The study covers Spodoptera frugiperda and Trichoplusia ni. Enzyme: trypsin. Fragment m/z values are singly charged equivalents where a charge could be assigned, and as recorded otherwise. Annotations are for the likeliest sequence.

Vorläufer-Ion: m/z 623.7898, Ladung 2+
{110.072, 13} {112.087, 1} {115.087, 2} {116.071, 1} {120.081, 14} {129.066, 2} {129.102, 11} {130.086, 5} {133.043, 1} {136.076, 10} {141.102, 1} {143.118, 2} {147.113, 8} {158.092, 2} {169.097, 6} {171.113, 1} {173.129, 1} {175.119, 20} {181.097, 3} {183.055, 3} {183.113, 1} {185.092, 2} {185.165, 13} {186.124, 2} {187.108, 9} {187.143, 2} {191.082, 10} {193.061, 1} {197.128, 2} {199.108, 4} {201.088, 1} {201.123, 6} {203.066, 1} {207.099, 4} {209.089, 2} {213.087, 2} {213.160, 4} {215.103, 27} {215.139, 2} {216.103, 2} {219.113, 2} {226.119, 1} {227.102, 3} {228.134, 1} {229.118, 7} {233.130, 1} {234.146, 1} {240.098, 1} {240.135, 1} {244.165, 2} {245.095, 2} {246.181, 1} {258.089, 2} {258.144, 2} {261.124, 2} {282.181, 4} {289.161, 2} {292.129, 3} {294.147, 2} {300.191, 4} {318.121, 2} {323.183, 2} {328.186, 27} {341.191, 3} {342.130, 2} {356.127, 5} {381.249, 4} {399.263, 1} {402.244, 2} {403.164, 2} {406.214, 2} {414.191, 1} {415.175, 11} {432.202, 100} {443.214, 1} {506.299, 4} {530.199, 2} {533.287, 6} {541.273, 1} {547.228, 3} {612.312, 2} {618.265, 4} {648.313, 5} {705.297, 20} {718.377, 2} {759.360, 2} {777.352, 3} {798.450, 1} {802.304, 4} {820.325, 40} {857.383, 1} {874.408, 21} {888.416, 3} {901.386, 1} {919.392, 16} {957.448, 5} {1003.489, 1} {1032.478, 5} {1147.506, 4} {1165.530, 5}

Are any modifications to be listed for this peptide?
Yes, this peptide has carbamidomethylation on C10.

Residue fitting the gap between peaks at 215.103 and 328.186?
They sit 113.083 apart, and that matches leucine or isoleucine (L/I) (residue mass 113.084).

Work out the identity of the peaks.
- 175.119: y1 +R
- 432.202: y3 +PC(+57.02)
- 547.228: y4 +D
- 618.265: y5 +A
- 705.297: y6 +S
- 820.325: y7 +D
- 919.392: y8 +V
- 1032.478: y9 +L
- 1147.506: y10 +D
- 215.103: b2 +VD
- 328.186: b3 +L
- 158.092: y1-NH3
- 318.121: y2-NH3
- 414.191: y3-H2O
- 415.175: y3-NH3
- 530.199: y4-NH3
- 901.386: y8-H2O
- 187.108: a2
- 300.191: a3
- 185.092: internal-DP-CO
- 185.165: internal-LV-CO
- 201.123: internal-DL-CO
- 203.066: internal-DS
- 213.087: internal-DP
- 213.160: internal-LV
- 229.118: internal-DL
- 258.089: internal-PC(+57.02)
- 443.214: internal-DLVD
- 112.087: immonium R-NH3
- 133.043: immonium C(cam)
- 216.103: b2 iso1

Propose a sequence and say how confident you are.
* VDLVDSADPC(+57.02)R | almost certain

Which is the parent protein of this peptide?
Nitric oxide-associated protein 1 (LOC118262581, A0A9R0EF63, Spodoptera frugiperda), residues 574 to 584 (not unique: other genes encoding it, 1).